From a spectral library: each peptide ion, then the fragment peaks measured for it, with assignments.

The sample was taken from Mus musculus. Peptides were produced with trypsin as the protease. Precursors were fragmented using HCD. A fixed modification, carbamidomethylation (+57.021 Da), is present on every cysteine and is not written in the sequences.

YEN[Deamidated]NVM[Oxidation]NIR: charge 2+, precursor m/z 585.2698
1017.433 ... 3%
1006.464 ... 10% [y8]
989.443 ... 3% [y8-NH3]
988.454 ... 2% [y8-H2O]
942.466 ... 11% [y8-CH4SO]
925.441 ... 2%
924.456 ... 4%
877.421 ... 33% [y7]
860.394 ... 3% [y7-NH3]
813.423 ... 40% [y7-CH4SO]
796.398 ... 2%
795.415 ... 1%
762.393 ... 10% [y6]
742.387 ... 2%
698.395 ... 12% [y6-CH4SO]
648.351 ... 8% [y5]
615.842 ... 3%
576.229 ... 1%
567.258 ... 1%
559.266 ... 2%
553.272 ... 3% [prec-CH4SO^2+]
549.282 ... 20% [y4]
522.184 ... 2% [b4]
515.331 ... 2%
485.283 ... 11% [y4-CH4SO]
477.163 ... 2%
408.141 ... 5% [b3]
402.246 ... 8% [y3]
385.220 ... 2% [y3-NH3]
357.214 ... 5%
330.060 ... 5%
312.049 ... 7%
303.976 ... 5%
293.113 ... 17% [b2]
288.203 ... 4% [y2]
265.119 ... 46% [a2]
250.094 ... 3%
247.108 ... 2%
245.077 ... 2% [internal EN[Deamidated]]
233.093 ... 2%
230.078 ... 3% [internal N[Deamidated]N]
220.097 ... 2%
211.144 ... 3%
209.672 ... 6%
209.666 ... 10%
202.087 ... 5%
183.150 ... 3%
175.119 ... 15% [y1]
164.057 ... 4%
152.057 ... 8%
147.044 ... 4%
137.059 ... 2%
136.076 ... 100% [immonium Y]
136.062 ... 47%
129.103 ... 3%
120.081 ... 2%
119.050 ... 5%
112.051 ... 6%
110.072 ... 2%
102.056 ... 5% [immonium E]
Certainty: near certain

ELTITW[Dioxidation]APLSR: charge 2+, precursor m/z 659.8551
1076.574 ... 31% [y9]
1058.564 ... 1% [y9-H2O]
1032.545 ... 1%
975.526 ... 25% [y8]
943.484 ... 1%
862.442 ... 100% [y7]
844.431 ... 3% [y7-H2O]
834.448 ... 1%
818.416 ... 3%
761.394 ... 25% [y6]
744.368 ... 14% [y6-NH3]
543.325 ... 22% [y5]
540.303 ... 4% [b5-H2O]
529.785 ... 3% [y9-H2O^2+]
522.292 ... 4%
472.288 ... 27% [y4]
455.261 ... 4% [y4-NH3]
439.255 ... 4% [b4-H2O]
431.724 ... 3% [y7^2+]
427.218 ... 1%
421.244 ... 3%
415.197 ... 1%
411.260 ... 5%
393.249 ... 12%
391.162 ... 3% [internal TW[Dioxidation]A]
375.236 ... 1% [y3]
344.181 ... 12% [b3]
326.171 ... 25% [b3-H2O]
320.124 ... 3% [internal TW[Dioxidation]]
316.186 ... 2% [a3]
308.160 ... 9%
303.980 ... 3%
300.155 ... 1%
298.176 ... 6% [internal PLS]
280.165 ... 2% [internal PLS-H2O]
262.151 ... 4% [y2]
243.134 ... 15% [b2]
228.134 ... 1%
225.123 ... 10% [b2-H2O]
215.139 ... 50% [a2]
211.144 ... 1% [internal PL]
202.050 ... 1%
201.124 ... 1% [internal LS]
197.129 ... 10%
187.144 ... 24%
175.119 ... 6% [y1]
174.055 ... 2%
170.118 ... 1%
169.134 ... 3%
143.118 ... 1%
142.123 ... 1%
141.066 ... 2%
136.062 ... 1%
129.066 ... 2%
120.081 ... 2%
102.055 ... 3% [a1]
101.071 ... 2%
Certainty: very likely